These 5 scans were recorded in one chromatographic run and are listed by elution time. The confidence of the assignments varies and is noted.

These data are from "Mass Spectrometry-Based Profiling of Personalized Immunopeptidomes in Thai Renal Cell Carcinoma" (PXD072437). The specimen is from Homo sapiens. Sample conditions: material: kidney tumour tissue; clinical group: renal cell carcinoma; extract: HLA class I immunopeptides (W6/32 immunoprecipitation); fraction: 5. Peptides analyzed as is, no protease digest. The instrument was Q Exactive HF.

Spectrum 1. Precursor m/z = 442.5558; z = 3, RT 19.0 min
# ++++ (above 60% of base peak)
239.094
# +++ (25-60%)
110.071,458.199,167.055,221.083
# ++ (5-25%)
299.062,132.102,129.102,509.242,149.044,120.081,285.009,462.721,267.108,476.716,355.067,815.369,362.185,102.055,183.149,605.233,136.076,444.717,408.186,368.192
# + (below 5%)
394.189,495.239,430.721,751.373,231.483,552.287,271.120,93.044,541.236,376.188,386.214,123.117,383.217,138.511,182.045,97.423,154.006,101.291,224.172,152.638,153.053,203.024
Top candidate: REGDM(+15.99)PIHELL - near certain, 99%
Fragment ions: Imm-H (110.071), b4 (458.199), y1 (132.102), b8^2+ (476.716), b7 (815.369), Imm-E (102.055), b5 (605.233), b7^2+ (408.186), internal M(+15.99)PIH (495.239), b7-64 (751.373), b9^2+ (541.236)

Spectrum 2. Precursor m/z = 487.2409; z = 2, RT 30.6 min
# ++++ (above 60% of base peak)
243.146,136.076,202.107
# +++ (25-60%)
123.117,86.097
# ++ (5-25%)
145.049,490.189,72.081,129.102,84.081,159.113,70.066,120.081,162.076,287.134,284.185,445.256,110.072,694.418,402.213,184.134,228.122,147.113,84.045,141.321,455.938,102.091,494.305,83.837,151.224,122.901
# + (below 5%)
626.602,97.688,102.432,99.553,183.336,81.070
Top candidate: no confident match

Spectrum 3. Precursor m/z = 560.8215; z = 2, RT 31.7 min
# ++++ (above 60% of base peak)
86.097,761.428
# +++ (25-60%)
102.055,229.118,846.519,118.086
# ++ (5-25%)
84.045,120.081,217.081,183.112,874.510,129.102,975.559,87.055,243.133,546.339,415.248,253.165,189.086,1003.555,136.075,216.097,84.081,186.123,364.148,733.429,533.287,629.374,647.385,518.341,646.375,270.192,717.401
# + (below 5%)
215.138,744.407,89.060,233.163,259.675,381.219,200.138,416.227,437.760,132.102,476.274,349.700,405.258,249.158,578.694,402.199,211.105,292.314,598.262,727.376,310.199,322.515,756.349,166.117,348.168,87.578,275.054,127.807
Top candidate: LRYITNLEV - very likely, 95%
Fragment ions: Imm-L/I (86.097), b6 (761.428), Imm-E (102.055), y2-18 (229.118), a7 (846.519), y1 (118.086), Imm-E-18 (84.045), b7 (874.510), a8 (975.559), Imm-N (87.055), internal LE (243.133), b4 (546.339), b3-18 (415.248), b2-17 (253.165), b8 (1003.555), Imm-Y (136.075), internal TN (216.097), a6 (733.429), b5-18 (629.374), b5 (647.385), a4 (518.341), b2 (270.192), internal IT (215.138), b6-17 (744.407), b6^2+ (381.219), b3-17 (416.227), b7^2+ (437.760), a3 (405.258)

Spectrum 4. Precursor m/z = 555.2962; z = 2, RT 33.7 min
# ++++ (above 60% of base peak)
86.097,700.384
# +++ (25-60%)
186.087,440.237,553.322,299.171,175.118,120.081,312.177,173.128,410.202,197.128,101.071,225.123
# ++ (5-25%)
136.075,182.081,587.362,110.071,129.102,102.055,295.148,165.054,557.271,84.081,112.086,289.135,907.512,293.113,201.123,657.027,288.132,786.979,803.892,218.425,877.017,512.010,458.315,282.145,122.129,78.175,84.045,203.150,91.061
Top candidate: (-17.03)-QLGQFLQHR - near certain, 99%
Fragment ions: Imm-L/I (86.097), y5 (700.384), internal GQ (186.087), y3 (440.237), y4 (553.322), internal LGQ (299.171), y1 (175.118), Imm-F (120.081), y2 (312.177), b4 (410.202), a2 (197.128), Imm-Q (101.071), b2 (225.123), Imm-H (110.071), y2-17 (295.148), b5 (557.271), Imm-R-17 (112.086), b3 (282.145), a1 (84.045)

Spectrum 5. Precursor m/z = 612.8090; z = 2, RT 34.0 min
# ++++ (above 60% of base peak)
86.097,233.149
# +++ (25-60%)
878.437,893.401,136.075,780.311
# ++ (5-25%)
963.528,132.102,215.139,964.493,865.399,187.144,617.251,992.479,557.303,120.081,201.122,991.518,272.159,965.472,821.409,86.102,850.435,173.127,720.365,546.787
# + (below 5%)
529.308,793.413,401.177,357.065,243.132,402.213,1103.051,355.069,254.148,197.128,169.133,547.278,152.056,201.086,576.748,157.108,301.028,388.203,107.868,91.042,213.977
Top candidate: REDSEYLVTL - near certain, 99%
Fragment ions: Imm-L/I (86.097), y2 (233.149), b7 (893.401), Imm-Y (136.075), b6 (780.311), y1 (132.102), y2-18 (215.139), a7 (865.399), b5 (617.251), internal VT (201.122), internal VT-28 (173.127), b3 (401.177)